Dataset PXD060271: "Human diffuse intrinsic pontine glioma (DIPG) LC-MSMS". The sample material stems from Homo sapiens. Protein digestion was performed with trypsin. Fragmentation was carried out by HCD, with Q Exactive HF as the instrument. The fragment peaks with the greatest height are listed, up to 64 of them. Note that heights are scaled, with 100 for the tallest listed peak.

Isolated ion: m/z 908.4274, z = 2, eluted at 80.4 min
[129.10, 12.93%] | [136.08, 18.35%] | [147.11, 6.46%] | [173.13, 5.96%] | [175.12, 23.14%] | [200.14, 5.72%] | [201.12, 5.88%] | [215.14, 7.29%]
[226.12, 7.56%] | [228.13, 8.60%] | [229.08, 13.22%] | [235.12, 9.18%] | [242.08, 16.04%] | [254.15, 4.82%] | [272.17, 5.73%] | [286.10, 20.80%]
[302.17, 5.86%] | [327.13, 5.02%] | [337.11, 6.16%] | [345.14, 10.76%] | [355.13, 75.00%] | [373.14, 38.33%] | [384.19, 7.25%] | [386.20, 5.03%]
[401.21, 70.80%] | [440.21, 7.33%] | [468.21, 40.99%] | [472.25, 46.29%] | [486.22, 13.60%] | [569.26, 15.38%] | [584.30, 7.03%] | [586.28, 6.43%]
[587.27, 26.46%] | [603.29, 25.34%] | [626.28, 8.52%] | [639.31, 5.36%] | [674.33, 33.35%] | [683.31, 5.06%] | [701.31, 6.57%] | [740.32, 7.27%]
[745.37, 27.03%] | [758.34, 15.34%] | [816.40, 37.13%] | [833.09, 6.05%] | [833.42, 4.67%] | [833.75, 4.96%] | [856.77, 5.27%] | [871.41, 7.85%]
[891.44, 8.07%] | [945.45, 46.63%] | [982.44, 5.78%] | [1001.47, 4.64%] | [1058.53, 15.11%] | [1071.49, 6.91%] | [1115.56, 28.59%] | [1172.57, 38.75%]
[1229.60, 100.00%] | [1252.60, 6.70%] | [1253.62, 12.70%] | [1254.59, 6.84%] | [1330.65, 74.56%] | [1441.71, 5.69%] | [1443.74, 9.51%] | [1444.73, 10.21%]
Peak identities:
175.12 → y1
401.21 → y3
472.25 → y4
603.29 → y5
674.33 → y6
745.37 → y7
816.40 → y8
945.45 → y9
1058.53 → y10
1115.56 → y11
1172.57 → y12
1229.60 → y13
1330.65 → y14
1443.74 → y15
229.08 → b2
286.10 → b3
373.14 → b4
486.22 → b5
587.27 → b6
701.31 → b8
758.34 → b9
871.41 → b10
1071.49 → b12
384.19 → y3-NH3
355.13 → b4-H2O
468.21 → b5-H2O
569.26 → b6-H2O
626.28 → b7-H2O
683.31 → b8-H2O
740.32 → b9-H2O
982.44 → b11-H2O
345.14 → a4
173.13 → internal SL-CO
201.12 → internal SL
215.14 → internal LT
228.13 → internal GGL
302.17 → internal SLT
1444.73 → y15+i
Top hit: [Acetyl]-ADGSLTGGGLEAAAMAPER (prob. 99%)
Modified residues: acetylation on the N-terminus | Calculated monoisotopic mass: 1814.8469 Da | Error: -3.6 ppm | Matched intensity: 83% | Cleavages seen: 16 of 18 | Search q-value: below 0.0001 | Species: Homo sapiens | Order taken from the database: A1-D2, P17-E18